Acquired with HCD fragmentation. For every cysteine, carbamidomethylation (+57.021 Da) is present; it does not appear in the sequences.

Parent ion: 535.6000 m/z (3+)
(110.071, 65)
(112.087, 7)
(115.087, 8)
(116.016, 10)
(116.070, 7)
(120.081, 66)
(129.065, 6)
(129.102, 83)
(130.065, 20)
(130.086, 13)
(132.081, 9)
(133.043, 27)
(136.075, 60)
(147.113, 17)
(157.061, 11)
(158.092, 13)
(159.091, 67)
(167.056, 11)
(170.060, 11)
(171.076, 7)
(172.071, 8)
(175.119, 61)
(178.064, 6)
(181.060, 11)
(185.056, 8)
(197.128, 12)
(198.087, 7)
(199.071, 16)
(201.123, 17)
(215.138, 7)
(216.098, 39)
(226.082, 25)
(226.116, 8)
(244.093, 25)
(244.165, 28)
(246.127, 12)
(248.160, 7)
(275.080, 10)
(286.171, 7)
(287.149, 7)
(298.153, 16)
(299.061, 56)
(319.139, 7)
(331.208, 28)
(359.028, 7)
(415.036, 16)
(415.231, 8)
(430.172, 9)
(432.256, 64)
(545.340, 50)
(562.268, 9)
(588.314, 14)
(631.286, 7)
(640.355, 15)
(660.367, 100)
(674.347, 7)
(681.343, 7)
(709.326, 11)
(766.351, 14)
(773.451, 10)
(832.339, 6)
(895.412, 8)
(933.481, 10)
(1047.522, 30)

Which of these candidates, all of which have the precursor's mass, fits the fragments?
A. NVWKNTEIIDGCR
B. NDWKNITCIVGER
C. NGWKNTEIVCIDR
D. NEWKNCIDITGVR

Choice D, NEWKNCIDITGVR.

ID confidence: very strong, 99%
Labelled peaks:
  112.087 immonium R-NH3
  133.043 immonium C(cam)
  158.092 y1-NH3
  159.091 immonium W
  175.119 y1
  197.128 internal IT-H2O
  215.138 internal IT
  216.098 a2
  226.082 b2-H2O
  244.093 b2
  275.080 internal NC
  331.208 y3
  415.231 y4-NH3
  430.172 b3
  432.256 y4
  545.340 y5
  588.314 y10²⁺
  660.367 y6
  773.451 y7
  832.339 b6
  933.481 y8
  1047.522 y9